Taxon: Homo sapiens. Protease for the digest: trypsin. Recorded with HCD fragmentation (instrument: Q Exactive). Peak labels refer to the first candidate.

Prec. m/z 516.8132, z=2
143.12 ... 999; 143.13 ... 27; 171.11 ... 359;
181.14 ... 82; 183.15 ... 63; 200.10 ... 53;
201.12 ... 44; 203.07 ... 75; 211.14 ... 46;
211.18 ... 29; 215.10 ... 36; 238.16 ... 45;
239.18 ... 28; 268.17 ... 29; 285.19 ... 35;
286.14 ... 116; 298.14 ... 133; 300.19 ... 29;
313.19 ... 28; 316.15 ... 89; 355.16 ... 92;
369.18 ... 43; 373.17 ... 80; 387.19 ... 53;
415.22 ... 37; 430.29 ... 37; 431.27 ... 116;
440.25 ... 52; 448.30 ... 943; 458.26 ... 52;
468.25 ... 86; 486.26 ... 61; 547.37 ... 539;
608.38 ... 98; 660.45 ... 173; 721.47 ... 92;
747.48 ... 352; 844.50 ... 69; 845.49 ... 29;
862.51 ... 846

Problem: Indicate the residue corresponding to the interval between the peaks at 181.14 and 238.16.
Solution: It works out to 57.02, which fits glycine (G) (residue mass 57.02).

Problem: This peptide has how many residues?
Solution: 10 residues long.

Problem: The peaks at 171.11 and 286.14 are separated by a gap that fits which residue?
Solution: Spacing 115.03 -> aspartate (D), residue mass 115.03.

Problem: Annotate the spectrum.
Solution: 181.14 y1 | 238.16 y2 | 448.30 y4 | 547.37 y5 | 660.45 y6 | 747.48 y7 | 862.51 y8 | 171.11 b2 | 286.14 b3 | 373.17 b4 | 486.26 b5 | 430.29 y4-H2O | 431.27 y4-NH3 | 844.50 y8-H2O | 845.49 y8-NH3 | 355.16 b4-H2O | 468.25 b5-H2O | 143.12 a2 | 458.26 a5 | 183.15 internal PI-CO | 201.12 internal SL | 203.07 internal DS | 211.14 internal PI | 215.10 internal VD | 268.17 internal PIG | 298.14 internal DSL-H2O | 300.19 internal SLV | 316.15 internal DSL | 415.22 internal VDSL

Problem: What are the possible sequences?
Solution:
  AVDSLVPIGR[+6.0201] (almost certain)

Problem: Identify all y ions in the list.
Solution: y1, y2, y4, y5, y6, y7 and y8.

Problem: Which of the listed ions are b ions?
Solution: b2, b3, b4 and b5.

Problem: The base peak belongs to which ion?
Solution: You are looking at a2 at m/z 143.12, which corresponds to the first 2 residues (AV), charge 1+, minus CO.

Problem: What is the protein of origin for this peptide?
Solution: ATP synthase F(1) complex subunit alpha, mitochondrial (ATP5F1A, P25705), residues 195 to 204.